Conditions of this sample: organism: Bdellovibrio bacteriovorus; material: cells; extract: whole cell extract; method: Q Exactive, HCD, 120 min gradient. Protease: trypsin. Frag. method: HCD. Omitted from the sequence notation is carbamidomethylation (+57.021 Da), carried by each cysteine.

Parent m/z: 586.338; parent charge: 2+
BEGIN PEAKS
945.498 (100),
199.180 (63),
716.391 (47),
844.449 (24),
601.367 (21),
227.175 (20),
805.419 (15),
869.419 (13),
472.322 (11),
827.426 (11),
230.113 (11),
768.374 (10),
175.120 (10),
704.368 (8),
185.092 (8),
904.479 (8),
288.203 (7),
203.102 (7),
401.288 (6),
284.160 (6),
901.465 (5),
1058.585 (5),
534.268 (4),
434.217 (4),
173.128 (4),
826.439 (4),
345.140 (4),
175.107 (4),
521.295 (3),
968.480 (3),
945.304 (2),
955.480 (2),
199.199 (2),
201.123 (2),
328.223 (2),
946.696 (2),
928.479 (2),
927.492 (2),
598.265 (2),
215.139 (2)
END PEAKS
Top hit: LITQDEAILR
Est. probability: 0.99
PTMs: none; Molecular formula: C51H90N14O17; Theoretical neutral mass: 1170.6608 Da; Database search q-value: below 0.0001; Protein match: Pyruvate, phosphate dikinase (B9G79_12955, A0A1Z3NAB0); Taxon: Bdellovibrio bacteriovorus; Neutral mass: 1170.661 Da; Residues whose order the peaks leave open: none
Explained peaks:
BEGIN PEAKS
945.498 (100) = y8,
199.180 (63) = a2,
716.391 (47) = y6,
844.449 (24) = y7,
601.367 (21) = y5,
227.175 (20) = b2,
805.419 (15) = unassigned,
869.419 (13) = unassigned,
472.322 (11) = y4,
827.426 (11) = y7-NH3,
230.113 (11) = int. TQ,
768.374 (10) = unassigned,
175.120 (10) = y1,
704.368 (8) = unassigned,
185.092 (8) = unassigned,
904.479 (8) = unassigned,
288.203 (7) = y2,
203.102 (7) = unassigned,
401.288 (6) = y3,
284.160 (6) = unassigned,
901.465 (5) = unassigned,
1058.585 (5) = y9,
534.268 (4) = unassigned,
434.217 (4) = unassigned,
173.128 (4) = unassigned,
826.439 (4) = y7-H2O,
345.140 (4) = int. TQD,
175.107 (4) = unassigned,
521.295 (3) = unassigned,
968.480 (3) = unassigned,
945.304 (2) = unassigned,
955.480 (2) = unassigned,
199.199 (2) = unassigned,
201.123 (2) = unassigned,
328.223 (2) = b3,
946.696 (2) = unassigned,
928.479 (2) = y8-NH3,
927.492 (2) = y8-H2O,
598.265 (2) = unassigned,
215.139 (2) = int. IT
END PEAKS